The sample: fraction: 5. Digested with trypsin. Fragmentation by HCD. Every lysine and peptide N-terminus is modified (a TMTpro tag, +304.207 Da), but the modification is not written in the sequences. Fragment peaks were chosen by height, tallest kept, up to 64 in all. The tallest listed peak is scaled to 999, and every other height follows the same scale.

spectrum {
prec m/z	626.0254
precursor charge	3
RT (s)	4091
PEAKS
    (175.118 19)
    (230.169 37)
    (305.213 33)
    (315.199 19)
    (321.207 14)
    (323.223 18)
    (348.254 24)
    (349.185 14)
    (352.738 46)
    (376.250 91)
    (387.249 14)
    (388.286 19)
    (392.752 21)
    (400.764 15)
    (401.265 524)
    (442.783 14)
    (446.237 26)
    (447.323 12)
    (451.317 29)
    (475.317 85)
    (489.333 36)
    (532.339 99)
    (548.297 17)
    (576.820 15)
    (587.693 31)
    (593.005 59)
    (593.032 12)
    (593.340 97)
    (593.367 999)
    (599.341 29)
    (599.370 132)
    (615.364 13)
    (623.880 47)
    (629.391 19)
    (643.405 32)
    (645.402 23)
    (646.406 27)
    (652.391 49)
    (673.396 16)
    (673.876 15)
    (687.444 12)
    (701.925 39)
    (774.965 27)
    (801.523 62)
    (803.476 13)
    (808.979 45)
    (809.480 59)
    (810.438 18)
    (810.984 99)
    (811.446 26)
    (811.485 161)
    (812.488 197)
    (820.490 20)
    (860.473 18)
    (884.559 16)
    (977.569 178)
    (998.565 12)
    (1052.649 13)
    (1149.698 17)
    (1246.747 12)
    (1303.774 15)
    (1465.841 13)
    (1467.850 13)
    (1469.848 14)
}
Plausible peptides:
1. AVGPPPAT(ph)PPRK, probability 99%
Mass error: -4.5 ppm; Share of listed intensity explained: 63%; Bond coverage: 7 of 11; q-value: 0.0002; Neutral mass: 1875.054 Da
Peak assignments:
* 305.213 = tag ion
* 348.254 = a1
* 349.185 = int(GPPP)
* 352.738 = y3^2
* 376.250 = b1
* 392.752 = y4-NH3^2
* 401.265 = y4^2
* 442.783 = y5-H3PO4^2
* 447.323 = a2
* 451.317 = y1
* 475.317 = b2
* 532.339 = b3
* 593.367 = prec-H3PO4^3
* 623.880 = y9-H3PO4^2
* 629.391 = b4
* 652.391 = y10-H3PO4^2
* 687.444 = y3-NH3
* 701.925 = y11-H3PO4^2
* 801.523 = y4
* 884.559 = y5-H3PO4
* 977.569 = b8-H3PO4
* 1052.649 = y7-H3PO4
* 1149.698 = y8-H3PO4
* 1246.747 = y9-H3PO4
* 1303.774 = y10-H3PO4